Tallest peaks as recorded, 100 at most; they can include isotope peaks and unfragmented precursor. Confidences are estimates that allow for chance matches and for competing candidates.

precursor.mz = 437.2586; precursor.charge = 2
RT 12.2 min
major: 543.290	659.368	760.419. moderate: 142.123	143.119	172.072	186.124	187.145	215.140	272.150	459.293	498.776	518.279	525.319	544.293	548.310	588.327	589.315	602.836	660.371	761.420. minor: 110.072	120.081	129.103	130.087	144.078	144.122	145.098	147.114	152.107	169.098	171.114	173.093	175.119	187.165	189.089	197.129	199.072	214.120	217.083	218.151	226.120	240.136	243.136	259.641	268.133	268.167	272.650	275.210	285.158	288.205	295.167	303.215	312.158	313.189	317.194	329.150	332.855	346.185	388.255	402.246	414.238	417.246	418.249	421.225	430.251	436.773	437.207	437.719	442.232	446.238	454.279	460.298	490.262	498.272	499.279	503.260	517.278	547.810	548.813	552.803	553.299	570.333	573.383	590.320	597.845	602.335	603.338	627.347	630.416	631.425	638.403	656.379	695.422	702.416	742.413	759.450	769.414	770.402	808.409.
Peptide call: ITAEAGLAK
Assignment confidence: 99%
Competing matches: -
Modifications: none; Elemental formula: C38H68N10O13; Theoretical neutral mass: 872.4967 Da; Precursor mass error: +6.8 ppm; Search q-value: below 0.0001; Protein's organism: Nitratidesulfovibrio vulgaris; Measured neutral mass: 872.503 Da
Fragment ions: 129.10 y1-H2O, 130.09 y1-NH3, 147.11 y1, 187.15 a2, 197.13 b2-H2O, 215.14 b2, 218.15 y2, 268.17 b3-H2O, 313.19 int(AGLA), 388.26 y4, 459.29 y5, 460.30 y5 M+1, 570.33 y6-H2O, 588.33 y6, 659.37 y7, 660.37 y7 M+1, 742.41 y8-H2O, 760.42 y8, 761.42 y8 M+1
Looks chimeric with: NGIAPM(ox)VR (2+), giving 172.07 b2, 175.12 y1, 285.16 b3, 421.23 y3, 518.28 y4, 589.32 y5

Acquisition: Species listed for the study: Nitratidesulfovibrio vulgaris str. Hildenborough and Methanococcus maripaludis S2. Enzymatic digestion was performed using trypsin. Fragmentation was carried out by HCD, with Orbitrap Exploris 480 as the instrument.